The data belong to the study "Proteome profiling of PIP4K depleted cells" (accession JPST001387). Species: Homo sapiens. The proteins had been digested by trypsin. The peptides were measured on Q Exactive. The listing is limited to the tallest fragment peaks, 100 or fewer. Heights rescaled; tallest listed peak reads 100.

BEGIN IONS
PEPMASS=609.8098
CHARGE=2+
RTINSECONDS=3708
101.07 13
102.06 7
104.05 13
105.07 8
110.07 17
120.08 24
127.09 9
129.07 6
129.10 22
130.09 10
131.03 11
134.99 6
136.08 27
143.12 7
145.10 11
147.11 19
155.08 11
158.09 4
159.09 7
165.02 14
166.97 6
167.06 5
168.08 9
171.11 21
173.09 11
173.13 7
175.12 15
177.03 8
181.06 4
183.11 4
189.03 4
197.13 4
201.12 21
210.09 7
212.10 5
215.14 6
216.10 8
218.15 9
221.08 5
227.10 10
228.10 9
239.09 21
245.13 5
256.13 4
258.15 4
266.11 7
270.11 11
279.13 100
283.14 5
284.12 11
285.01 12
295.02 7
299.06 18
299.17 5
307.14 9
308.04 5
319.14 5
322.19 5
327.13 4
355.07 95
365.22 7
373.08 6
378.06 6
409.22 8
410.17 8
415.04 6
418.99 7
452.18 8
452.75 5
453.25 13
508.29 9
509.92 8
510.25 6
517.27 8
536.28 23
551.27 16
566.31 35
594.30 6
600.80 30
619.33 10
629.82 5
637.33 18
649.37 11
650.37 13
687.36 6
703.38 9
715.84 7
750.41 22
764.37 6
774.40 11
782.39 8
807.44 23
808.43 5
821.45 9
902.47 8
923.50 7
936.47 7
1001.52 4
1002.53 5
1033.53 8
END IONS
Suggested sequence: QGPEGLEVSFR
Estimated confidence: very high, 99%
Other candidates: none
Modified residues: none
Molecular formula: C53H83N15O18
Error: +0.8 ppm
Bond coverage: 9 of 10
Species: Homo sapiens
Annotated peaks: 101.07 a1, 102.06 immonium E, 120.08 immonium F, 158.09 a2, 168.08 b2-H2O, 175.12 y1, 266.11 b3-NH3, 283.14 b3, 322.19 y2, 409.22 y3, 452.18 b5-NH3, 508.29 y4, 517.27 y9(2+), 600.80 parent-H2O(2+), 637.33 y5, 750.41 y6, 807.44 y7, 936.47 y8, 1033.53 y9